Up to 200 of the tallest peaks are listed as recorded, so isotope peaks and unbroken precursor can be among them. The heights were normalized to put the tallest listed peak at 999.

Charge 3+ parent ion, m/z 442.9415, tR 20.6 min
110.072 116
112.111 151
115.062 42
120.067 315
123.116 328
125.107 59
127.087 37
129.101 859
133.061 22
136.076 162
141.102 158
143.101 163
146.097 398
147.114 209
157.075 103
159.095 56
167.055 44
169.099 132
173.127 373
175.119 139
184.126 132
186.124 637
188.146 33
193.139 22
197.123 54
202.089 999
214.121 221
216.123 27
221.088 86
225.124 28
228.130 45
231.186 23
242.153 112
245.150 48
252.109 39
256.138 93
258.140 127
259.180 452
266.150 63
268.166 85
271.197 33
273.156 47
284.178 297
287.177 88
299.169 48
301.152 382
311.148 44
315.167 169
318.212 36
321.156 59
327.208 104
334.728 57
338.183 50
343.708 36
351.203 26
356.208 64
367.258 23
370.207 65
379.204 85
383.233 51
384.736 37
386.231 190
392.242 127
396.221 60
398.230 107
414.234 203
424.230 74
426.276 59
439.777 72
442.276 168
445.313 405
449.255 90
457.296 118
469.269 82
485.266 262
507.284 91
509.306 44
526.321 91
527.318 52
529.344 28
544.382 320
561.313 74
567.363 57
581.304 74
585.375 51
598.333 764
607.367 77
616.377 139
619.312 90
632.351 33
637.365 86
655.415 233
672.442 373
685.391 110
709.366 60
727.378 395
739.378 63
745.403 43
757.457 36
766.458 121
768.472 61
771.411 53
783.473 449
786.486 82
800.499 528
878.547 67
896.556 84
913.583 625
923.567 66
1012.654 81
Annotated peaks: 147.114 is y1 +K; 445.313 is y3 +K(cam)I; 544.382 is y4 +V; 672.442 is y5 +Q; 800.499 is y6 +Q; 913.583 is y7 +L; 457.296 is y7++; 1012.654 is y8 +V; 607.367 is y10++ +SN; 315.167 is b3 +LSN; 414.234 is b4 +V; 527.318 is b5 +L; 129.101 is y1-H2O; 655.415 is y5-NH3; 783.473 is y6-NH3; 392.242 is y6-NH3++; 896.556 is y7-NH3; 396.221 is b4-H2O; 509.306 is b5-H2O; 637.365 is b6-H2O; 173.127 is a2; 301.152 is int(SNV); 370.207 is int(LQQ)
Hits: {"LSNVLQQVK(cam)IK": 0.75, "anything else": 0.25}
Observed mass: 1325.803 Da

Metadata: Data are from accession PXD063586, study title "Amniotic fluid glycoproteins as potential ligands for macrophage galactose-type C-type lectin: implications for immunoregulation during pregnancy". In terms of species, the sample is from Homo sapiens. The study tests whether human amniotic fluid glycoproteins bind the macrophage galactose-type C-type lectin (MGL, CLEC10A), a possible immunoregulatory route during pregnancy. Amniotic fluid proteins were isolated by MGL pull-down and by the GalNAc-binding lectins WFL and VVL, and identified by LC-MS/MS. MGL-isolated proteins were also separated by gel into fractions. The sample: material: amniotic fluid. Protease used: trypsin. Spectrometer: Orbitrap Exploris 480.